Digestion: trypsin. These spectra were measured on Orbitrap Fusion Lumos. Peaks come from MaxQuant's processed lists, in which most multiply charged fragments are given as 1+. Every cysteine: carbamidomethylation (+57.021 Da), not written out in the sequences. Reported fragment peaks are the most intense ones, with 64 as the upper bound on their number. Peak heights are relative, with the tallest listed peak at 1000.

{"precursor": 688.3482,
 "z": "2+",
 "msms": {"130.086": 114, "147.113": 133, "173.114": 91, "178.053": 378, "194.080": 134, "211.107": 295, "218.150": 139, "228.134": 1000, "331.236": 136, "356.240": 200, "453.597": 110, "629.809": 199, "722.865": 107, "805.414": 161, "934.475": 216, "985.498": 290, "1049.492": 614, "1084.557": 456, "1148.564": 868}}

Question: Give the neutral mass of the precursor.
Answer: It is 1374.682 Da, since (m/z − 1.00728) × 2 gives that value.

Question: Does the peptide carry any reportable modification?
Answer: Yes, as follows: oxidation on M6.

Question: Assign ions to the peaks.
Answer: 147.113 -> y1 +K | 218.150 -> y2 +A | 331.236 -> y3 +L | 805.414 -> y7 | 934.475 -> y8 +E | 1049.492 -> y9 +D | 1148.564 -> y10 +V | 228.134 -> b2 +VQ | 130.086 -> y1-NH3 | 985.498 -> y9-CH4SO | 1084.557 -> y10-CH4SO | 629.809 -> y11-H2O++ | 211.107 -> b2-NH3

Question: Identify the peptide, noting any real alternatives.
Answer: VQVDEM(ox)QAQLAK, probability 0.99

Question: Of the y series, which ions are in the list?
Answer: y1, y2, y3, y7, y8, y9 and y10.

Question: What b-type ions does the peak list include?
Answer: b2.

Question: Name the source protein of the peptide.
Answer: Myosin heavy chain, non-muscle (zip, Q99323), residues 1160 to 1171; the same sequence is also encoded elsewhere (other genes: 1).

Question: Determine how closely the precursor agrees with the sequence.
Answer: The error is +0.4 ppm, given a calculated m/z of 688.3479.